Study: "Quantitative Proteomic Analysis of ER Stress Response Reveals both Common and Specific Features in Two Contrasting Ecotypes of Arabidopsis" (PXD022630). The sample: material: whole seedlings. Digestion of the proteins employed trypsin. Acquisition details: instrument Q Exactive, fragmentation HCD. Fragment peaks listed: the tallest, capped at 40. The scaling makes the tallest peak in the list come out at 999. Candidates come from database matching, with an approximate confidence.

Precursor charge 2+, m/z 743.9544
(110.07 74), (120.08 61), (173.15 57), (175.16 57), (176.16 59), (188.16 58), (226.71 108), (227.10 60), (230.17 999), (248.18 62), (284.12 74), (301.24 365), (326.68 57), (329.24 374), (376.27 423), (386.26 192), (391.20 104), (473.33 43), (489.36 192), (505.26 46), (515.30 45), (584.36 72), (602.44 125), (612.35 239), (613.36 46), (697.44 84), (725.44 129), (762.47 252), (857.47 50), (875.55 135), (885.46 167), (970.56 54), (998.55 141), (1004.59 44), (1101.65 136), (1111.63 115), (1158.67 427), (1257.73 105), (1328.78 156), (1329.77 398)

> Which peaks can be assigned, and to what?
PE internal = 227.10, intact tag = 230.17, GPE internal = 284.12, a1 = 301.24, b1 = 329.24, y1 = 376.27, b2 = 386.26, y2 = 489.36, a4 = 584.36, y3 = 602.44, b4 = 612.35, b4+i = 613.36, a5 = 697.44, b5 = 725.44, y4 = 762.47, a6 = 857.47, y5 = 875.55, b6 = 885.46, a7 = 970.56, b7 = 998.55, y6 = 1004.59, y7 = 1101.65, b8 = 1111.63, y8 = 1158.67

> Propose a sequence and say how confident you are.
[+229.1629]-VGPEIC[+57.0215]LLK[+229.1629] (prob. 0.99)

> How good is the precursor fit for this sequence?
The error is -3.5 ppm relative to the theoretical m/z of 743.9570.

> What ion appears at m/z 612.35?
m/z 612.35 is b4: the first 4 residues (VGPE), charge 1+.

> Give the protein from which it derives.
Uridine 5'-monophosphate synthase (PYRE-F, Q42586), residues 264 to 272 (shared; other genes: 2).

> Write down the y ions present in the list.
y1, y2, y3, y4, y5, y6, y7 and y8.